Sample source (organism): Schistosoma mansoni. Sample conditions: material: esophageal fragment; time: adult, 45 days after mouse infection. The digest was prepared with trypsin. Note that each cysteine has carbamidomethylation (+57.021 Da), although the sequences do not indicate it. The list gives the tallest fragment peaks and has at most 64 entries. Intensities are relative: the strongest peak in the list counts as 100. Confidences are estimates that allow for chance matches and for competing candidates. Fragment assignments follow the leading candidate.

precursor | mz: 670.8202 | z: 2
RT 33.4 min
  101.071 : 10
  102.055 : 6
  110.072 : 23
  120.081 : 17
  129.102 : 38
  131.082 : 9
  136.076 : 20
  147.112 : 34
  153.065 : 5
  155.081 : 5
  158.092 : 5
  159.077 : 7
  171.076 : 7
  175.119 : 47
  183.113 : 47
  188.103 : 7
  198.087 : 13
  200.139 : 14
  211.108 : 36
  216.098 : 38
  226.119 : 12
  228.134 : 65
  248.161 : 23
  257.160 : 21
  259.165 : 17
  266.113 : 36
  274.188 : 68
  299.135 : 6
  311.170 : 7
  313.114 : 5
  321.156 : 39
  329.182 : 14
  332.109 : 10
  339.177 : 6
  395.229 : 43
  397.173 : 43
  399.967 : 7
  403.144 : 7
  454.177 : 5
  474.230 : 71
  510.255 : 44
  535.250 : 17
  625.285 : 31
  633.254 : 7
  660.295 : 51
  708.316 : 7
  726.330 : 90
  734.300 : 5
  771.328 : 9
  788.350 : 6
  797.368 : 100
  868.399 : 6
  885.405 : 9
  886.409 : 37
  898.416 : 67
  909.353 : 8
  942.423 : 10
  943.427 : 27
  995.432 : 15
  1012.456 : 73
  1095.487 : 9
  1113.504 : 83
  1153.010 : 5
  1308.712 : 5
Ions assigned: 797.37 -> y_7, 726.33 -> y_6, 1113.50 -> y_10, 1012.46 -> y_9, 898.42 -> y_8, 228.13 -> b_2, 510.26 -> y_4, 395.23 -> y_3, 129.10 -> y_1-H2O, 216.10 -> int NT, 211.11 -> b_2-NH3, 147.11 -> y_1, 625.29 -> y_5, 248.16 -> y_2, 120.08 -> imm. F, 995.43 -> y_9-NH3, 200.14 -> a_2, 329.18 -> b_3, 198.09 -> int NT-H2O, 332.11 -> int TDD, 1095.49 -> y_10-H2O, 708.32 -> y_6-H2O, 311.17 -> b_3-H2O, 188.10 -> int NT-CO, 403.14 -> int ATDD
ID: LNTNTATDDFTK
Assignment confidence: near certain, 99%
Calculated monoisotopic mass: 1339.6256 Da | Precursor mass error: +0.2 ppm | Share of listed intensity explained: 55% | Order taken from the database: L1-N2